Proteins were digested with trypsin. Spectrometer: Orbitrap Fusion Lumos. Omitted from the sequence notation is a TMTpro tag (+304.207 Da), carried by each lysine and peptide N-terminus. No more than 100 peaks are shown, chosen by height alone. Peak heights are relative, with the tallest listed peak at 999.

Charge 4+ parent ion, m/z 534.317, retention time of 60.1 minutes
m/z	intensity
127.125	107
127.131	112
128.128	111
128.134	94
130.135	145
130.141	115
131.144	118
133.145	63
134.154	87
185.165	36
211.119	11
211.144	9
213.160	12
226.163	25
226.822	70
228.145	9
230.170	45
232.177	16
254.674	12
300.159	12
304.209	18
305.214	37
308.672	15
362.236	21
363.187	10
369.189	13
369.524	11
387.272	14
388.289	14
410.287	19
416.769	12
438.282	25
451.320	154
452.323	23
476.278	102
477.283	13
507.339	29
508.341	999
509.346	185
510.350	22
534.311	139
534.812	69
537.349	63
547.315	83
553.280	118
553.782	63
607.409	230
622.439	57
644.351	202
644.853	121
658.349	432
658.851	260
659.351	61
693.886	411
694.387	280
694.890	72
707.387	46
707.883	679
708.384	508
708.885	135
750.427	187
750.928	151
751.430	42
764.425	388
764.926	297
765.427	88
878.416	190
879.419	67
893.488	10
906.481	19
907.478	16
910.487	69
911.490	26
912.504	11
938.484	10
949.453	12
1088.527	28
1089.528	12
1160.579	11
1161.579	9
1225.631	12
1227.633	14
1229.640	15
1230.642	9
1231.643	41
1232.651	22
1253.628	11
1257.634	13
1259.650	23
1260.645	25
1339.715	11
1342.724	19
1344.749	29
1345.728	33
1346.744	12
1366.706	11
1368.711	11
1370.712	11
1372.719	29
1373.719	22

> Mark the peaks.
127.13 -> reporter ion; 127.13 -> reporter ion; 128.13 -> reporter ion; 128.13 -> reporter ion; 130.14 -> reporter ion; 130.14 -> reporter ion; 131.14 -> reporter ion; 133.15 -> reporter ion; 134.15 -> reporter ion; 185.17 -> int. IV-CO; 211.14 -> int. PI; 213.16 -> int. IV; 226.16 -> y1(2+); 228.15 -> int. AR; 254.67 -> y2(2+); 304.21 -> y3(2+); 305.21 -> intact tag; 362.24 -> b1; 410.29 -> y5(2+); 438.28 -> int. ARPI; 451.32 -> y1; 452.32 -> y1 isotope; 476.28 -> b2; 477.28 -> b2 isotope; 508.34 -> y2; 509.35 -> y2 isotope; 510.35 -> y2 2nd isotope; 547.32 -> b3; 553.28 -> b8(2+); 553.78 -> b8(2+) isotope; 607.41 -> y3; 658.35 -> b10(2+); 658.85 -> b10(2+) isotope; 659.35 -> b10(2+) 2nd isotope; 707.88 -> b11(2+); 708.38 -> b11(2+) isotope; 708.89 -> b11(2+) 2nd isotope; 764.43 -> b12(2+); 764.93 -> b12(2+) isotope; 765.43 -> b12(2+) 2nd isotope; 878.42 -> b6; 879.42 -> b6 isotope; 949.45 -> b7; 1088.53 -> b8-NH3; 1089.53 -> b8-NH3 isotope

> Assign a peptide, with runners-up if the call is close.
GNASEDARPIVLVGK [firm]

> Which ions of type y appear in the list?
y1, y2, y3 and y5.

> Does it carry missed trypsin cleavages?
None present.